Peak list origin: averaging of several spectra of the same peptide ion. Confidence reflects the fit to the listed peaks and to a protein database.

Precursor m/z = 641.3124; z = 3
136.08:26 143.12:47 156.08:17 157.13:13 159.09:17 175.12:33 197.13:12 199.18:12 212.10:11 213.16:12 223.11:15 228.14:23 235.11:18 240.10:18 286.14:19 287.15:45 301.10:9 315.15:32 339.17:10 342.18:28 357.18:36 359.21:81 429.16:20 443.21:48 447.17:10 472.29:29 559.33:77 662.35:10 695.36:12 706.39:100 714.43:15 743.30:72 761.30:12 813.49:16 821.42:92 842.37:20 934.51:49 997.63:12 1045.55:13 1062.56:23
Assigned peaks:
| m/z | ion |
|---|---|
| 159.09 | immonium W |
| 175.12 | y1 |
| 228.14 | y4-NH3^2 |
| 235.11 | FS internal |
| 287.15 | a2 |
| 315.15 | b2 |
| 342.18 | y3-NH3 |
| 357.18 | QLD internal |
| 359.21 | y3 |
| 443.21 | b3 |
| 447.17 | QC(cam)GT internal |
| 472.29 | y4 |
| 559.33 | y5 |
| 706.39 | y6 |
| 743.30 | b6-H2O |
| 761.30 | b6 |
| 821.42 | y7 |
| 842.37 | b7-H2O |
| 934.51 | y8 |
| 1045.55 | y9-NH3 |
| 1062.56 | y9 |
Suggested sequence: (cam)-AWQC(cam)GTVQLDFSLPSR - confident, 99%
From protein: Threonine--tRNA ligase (thrS, P0A8M3)
Position in protein: 477-492
Protein's organism: Escherichia coli

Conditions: Taxon: Escherichia coli. Fragmented by HCD.